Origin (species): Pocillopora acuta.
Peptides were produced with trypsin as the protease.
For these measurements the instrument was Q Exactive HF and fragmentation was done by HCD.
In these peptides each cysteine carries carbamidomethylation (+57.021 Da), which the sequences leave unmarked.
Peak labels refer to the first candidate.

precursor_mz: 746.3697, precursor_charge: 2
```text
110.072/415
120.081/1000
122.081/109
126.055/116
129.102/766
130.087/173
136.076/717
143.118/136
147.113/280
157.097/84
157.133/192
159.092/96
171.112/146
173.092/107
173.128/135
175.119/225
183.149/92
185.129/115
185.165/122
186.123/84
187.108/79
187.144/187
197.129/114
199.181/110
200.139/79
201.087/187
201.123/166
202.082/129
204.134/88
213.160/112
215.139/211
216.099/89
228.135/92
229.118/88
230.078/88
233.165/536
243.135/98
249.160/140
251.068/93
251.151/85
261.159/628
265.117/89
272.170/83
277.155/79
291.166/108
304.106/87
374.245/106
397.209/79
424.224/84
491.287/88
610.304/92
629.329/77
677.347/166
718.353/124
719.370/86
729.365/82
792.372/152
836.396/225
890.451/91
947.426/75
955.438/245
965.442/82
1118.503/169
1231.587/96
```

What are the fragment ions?
y1 (147.113) | y2 (204.134) | y3 (291.166) | y5 (491.287) | y7 (677.347) | y8 (792.372) | y9 (955.438) | y10 (1118.503) | y11 (1231.587) | b2 (261.159) | b3 (374.245) | y1-H2O (129.102) | y1-NH3 (130.087) | y2-H2O (186.123) | y2-NH3 (187.108) | a2 (233.165) | int. TV-CO (173.128) | int. TV (201.123) | int. LY-CO (249.160) | int. LY (277.155) | int. FLY (424.224) | F immonium (120.081) | Y immonium (136.076)

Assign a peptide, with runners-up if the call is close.
#1 LFLYYDGETVSGK 0.99

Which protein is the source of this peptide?
Uncharacterized protein (pdam_00020140, A0A3M6T9I8, Pocillopora damicornis), residues 42 to 54; number of other genes with the same peptide: 1.